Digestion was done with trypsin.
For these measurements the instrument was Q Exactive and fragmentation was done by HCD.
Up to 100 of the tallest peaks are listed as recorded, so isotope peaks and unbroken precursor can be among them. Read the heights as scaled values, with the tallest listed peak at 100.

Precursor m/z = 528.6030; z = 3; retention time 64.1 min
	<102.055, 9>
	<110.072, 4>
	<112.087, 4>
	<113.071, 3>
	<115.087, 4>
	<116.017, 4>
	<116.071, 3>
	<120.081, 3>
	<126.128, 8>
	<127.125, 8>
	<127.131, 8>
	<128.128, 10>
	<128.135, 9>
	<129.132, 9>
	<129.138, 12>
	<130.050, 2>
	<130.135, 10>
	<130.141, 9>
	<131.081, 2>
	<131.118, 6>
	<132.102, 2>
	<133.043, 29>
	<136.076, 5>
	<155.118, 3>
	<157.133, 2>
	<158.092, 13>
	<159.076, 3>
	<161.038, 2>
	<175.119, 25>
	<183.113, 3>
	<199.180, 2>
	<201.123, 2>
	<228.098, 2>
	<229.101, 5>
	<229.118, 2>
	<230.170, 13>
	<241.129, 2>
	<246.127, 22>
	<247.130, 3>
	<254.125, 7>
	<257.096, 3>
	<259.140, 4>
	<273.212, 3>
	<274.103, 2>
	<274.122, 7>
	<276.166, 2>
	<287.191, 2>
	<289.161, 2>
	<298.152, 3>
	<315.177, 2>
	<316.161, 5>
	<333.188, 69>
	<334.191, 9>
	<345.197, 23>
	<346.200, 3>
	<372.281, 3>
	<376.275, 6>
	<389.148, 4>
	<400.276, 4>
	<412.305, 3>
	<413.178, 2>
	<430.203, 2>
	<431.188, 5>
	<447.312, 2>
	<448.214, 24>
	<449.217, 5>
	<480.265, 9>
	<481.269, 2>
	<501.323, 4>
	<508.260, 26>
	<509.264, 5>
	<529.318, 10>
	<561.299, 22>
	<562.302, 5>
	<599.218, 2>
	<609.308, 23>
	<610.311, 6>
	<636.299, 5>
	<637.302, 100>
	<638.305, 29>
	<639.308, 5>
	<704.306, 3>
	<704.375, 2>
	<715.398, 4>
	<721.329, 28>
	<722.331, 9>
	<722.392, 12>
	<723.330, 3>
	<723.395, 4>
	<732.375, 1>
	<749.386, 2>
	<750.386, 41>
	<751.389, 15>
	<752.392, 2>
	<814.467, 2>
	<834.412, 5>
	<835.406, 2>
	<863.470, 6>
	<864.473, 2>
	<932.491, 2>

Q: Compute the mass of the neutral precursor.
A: The calculation (m/z − 1.00728) × 3 returns 1582.787 Da.

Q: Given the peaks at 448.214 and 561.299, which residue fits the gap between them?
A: Spacing 113.085 -> leucine or isoleucine (L/I), residue mass 113.084.

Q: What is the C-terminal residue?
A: It is arginine (R).

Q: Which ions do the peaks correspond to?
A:
mz,ion
175.12,y1
276.17,y2
333.19,y3
448.21,y4
561.30,y5
721.33,y6
834.41,y7
345.20,b1
508.26,b2
637.30,b3
750.39,b4
863.47,b5
158.09,y1-NH3
259.14,y2-NH3
315.18,y3-H2O
316.16,y3-NH3
430.20,y4-H2O
431.19,y4-NH3
704.31,y6-NH3
732.38,b4-H2O
480.27,a2
609.31,a3
722.39,a4
131.08,internal-GT-CO
159.08,internal-GT
201.12,internal-LD-CO
229.12,internal-LD
246.13,internal-LC(+57.02)-CO
274.10,internal-DGT
274.12,internal-LC(+57.02)
389.15,internal-C(+57.02)LD
102.06,E immonium
112.09,R-NH3 immonium
133.04,C(cam) immonium
136.08,Y immonium
230.17,cleaved tag
126.13,reporter
127.13,reporter
127.13,reporter
128.13,reporter
128.14,reporter
129.13,reporter
129.14,reporter
130.14,reporter
130.14,reporter
247.13,internal-LC(+57.02)-CO iso1
334.19,y3 iso1
346.20,b1 iso1
449.22,y4 iso1
481.27,a2 iso1
509.26,b2 iso1
562.30,y5 iso1
610.31,a3 iso1
638.31,b3 iso1
639.31,b3 iso2
722.33,y6 iso1
723.33,y6 iso2
723.40,a4 iso1
751.39,b4 iso1
752.39,b4 iso2
864.47,b5 iso1

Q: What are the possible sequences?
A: {"(+229.16)-DYELLC(+57.02)LDGTR": "99%"}

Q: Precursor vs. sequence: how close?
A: The theoretical value, m/z 528.6027, yields a relative error of +0.5 ppm.

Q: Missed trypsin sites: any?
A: Zero.

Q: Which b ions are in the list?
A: b1, b2, b3, b4 and b5.

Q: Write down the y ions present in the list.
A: y1, y2, y3, y4, y5, y6 and y7.